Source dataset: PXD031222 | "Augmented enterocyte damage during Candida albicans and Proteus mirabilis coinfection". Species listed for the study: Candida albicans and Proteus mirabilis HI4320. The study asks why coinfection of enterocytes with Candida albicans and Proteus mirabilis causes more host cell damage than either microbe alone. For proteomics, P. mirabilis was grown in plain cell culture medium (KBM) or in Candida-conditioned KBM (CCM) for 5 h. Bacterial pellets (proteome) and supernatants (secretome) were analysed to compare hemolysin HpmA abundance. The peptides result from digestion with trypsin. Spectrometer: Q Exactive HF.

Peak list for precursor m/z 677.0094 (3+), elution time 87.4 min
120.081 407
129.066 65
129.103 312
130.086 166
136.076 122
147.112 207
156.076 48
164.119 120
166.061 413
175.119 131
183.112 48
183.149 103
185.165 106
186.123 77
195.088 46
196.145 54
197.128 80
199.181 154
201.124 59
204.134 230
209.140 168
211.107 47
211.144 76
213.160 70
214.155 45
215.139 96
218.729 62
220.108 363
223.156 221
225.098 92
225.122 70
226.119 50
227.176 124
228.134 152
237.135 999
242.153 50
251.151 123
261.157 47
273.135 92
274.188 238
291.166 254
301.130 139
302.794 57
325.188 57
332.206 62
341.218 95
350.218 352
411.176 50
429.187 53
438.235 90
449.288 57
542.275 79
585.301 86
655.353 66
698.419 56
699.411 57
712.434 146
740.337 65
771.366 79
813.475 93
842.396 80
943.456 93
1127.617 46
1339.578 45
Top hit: VHIVQLGDSHTAADFFSGK, 0.99
Formula: C91H137N25O28 | Precursor mass error: -0.1 ppm | Residues the ladder does not order: V1-H2, Q5-L6, G7-H10, A13-D14
Peak annotations: 147.112 [y1], 204.134 [y2], 291.166 [y3], 438.235 [y4], 585.301 [y5], 771.366 [y7], 842.396 [y8], 943.456 [y9], 1339.578 [y13], 237.135 [b2], 350.218 [b3], 449.288 [b4], 129.103 [y1-H2O], 130.086 [y1-NH3], 186.123 [y2-H2O], 211.107 [y4-NH3²⁺], 332.206 [b3-H2O], 209.140 [a2], 185.165 [internal IV-CO], 213.160 [internal IV], 223.156 [internal HI-CO], 225.098 [internal SH], 228.134 [internal VQ], 251.151 [internal HI], 341.218 [internal IVQ], 120.081 [F immonium]